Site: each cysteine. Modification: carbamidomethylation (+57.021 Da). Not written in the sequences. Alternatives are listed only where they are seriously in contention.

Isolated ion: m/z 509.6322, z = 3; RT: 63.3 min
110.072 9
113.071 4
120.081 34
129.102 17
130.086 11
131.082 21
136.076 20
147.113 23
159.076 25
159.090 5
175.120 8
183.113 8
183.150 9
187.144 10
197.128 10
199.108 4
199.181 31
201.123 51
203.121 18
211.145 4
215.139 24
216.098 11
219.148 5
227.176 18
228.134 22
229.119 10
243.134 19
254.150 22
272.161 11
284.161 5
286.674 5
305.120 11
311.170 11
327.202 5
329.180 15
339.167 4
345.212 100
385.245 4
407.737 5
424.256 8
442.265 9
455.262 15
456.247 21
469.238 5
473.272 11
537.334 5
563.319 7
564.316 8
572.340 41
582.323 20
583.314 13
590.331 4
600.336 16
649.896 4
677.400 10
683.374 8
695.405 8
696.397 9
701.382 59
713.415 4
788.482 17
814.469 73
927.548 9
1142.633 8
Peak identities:
ion	m/z
y(1)	147.113
y(3)	345.212
y(4)	473.272
y(5)	572.340
y(5)^2	286.674
y(6)	701.382
y(7)	814.469
y(7)^2	407.737
y(8)	927.548
y(10)	1142.633
b(2)	159.076
b(3)	272.161
b(4)	385.245
b(6)	600.336
b(7)	713.415
y(1)-H2O	129.102
y(1)-NH3	130.086
y(3)-H2O	327.202
y(4)-H2O	455.262
y(4)-NH3	456.247
y(4)-H2O^2	228.134
y(6)-H2O	683.374
b(3)-H2O	254.150
b(6)-H2O	582.323
b(6)-NH3	583.314
b(7)-H2O	695.405
b(7)-NH3	696.397
a(2)	131.082
int. TL-CO	187.144
int. TL-H2O	197.128
int. PT	199.108
int. LI-CO	199.181
int. EV-CO	201.123
int. TL	215.139
int. NT	216.098
int. LI	227.176
int. EV	229.119
int. LE	243.134
int. INT-H2O	311.170
int. INT	329.180
int. TLIN	442.265
First choice: GTLINTLLEVQPTK
Est. probability: 99%
Error: +2.1 ppm
Bonds covered: 10 of 13
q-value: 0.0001
From protein: long-chain-fatty-acid--CoA ligase (PSYICH_LOCUS13711, A0A9P0D114)
Organism: Psylliodes chrysocephalus
Order not fixed by the main ion series: G1-T2, N5-T6, P12-T13

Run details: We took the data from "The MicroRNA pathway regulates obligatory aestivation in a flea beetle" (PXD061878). The sample was sourced from Psylliodes chrysocephalus. Experimental condition: material: whole body, adult females (pool of 4). Digestion was done with trypsin. The instrument in this experiment was Q Exactive; ions were fragmented by HCD.